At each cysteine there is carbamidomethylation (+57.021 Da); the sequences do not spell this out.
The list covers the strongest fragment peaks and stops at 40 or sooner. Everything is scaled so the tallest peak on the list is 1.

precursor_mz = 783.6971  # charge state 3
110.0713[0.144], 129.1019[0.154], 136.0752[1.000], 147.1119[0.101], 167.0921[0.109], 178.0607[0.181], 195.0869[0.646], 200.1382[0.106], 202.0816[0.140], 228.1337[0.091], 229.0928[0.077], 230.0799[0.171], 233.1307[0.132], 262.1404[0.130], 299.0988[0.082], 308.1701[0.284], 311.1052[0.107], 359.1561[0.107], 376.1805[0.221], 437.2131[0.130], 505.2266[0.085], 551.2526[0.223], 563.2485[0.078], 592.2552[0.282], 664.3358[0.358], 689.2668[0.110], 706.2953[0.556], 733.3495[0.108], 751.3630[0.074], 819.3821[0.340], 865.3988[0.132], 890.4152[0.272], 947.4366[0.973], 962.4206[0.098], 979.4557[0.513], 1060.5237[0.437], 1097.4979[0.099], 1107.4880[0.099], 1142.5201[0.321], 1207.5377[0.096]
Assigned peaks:
147.11: y1 +K
262.14: y2 +D
376.18: y3 +N
505.23: y4 +E
592.26: y5 +S
706.30: y6 +N
819.38: y7 +I
890.42: y8 +A
947.44: y9 +G
1060.52: y10 +I
195.09: b2 +GH
308.17: b3 +L
437.21: b4 +Q(deam)
551.25: b5 +N
664.34: b6 +I
751.36: b7 +S
979.46: b9 +NN
1142.52: b10 +Y
129.10: y1-H2O
359.16: y3-NH3
689.27: y6-NH3
733.35: b7-H2O
962.42: b9-NH3
563.25: b10-NH3²⁺
167.09: a2
200.14: NI-CO internal
202.08: SN internal
228.13: NI internal
229.09: NN internal
311.11: YM(ox) internal
110.07: imm(H)
136.08: imm(Y)
Best candidate: GHLQ(deam)NISNNYM(ox)IGAINSENDK, 0.80; GHLQN(deam)ISNNYM(ox)IGAINSENDK, 0.20
The doubt is over which residue is modified.
Neutral mass: 2348.069 Da

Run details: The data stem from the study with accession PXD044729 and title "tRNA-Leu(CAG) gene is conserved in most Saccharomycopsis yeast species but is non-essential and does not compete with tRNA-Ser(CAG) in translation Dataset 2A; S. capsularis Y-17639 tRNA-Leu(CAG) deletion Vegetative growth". Sample from Saccharomycopsis capsularis. Conditions of this sample: strain: NRRL Y-17639; genotype: tRNA-Leu(CAG) deletion; material: cells; medium: YPD agar; time: 3 days vegetative growth. Protein digestion was performed with trypsin. Tandem mass spectra were obtained on Q Exactive. The peak lists were processed by MaxQuant, which moves fragments of known charge to their 1+ m/z.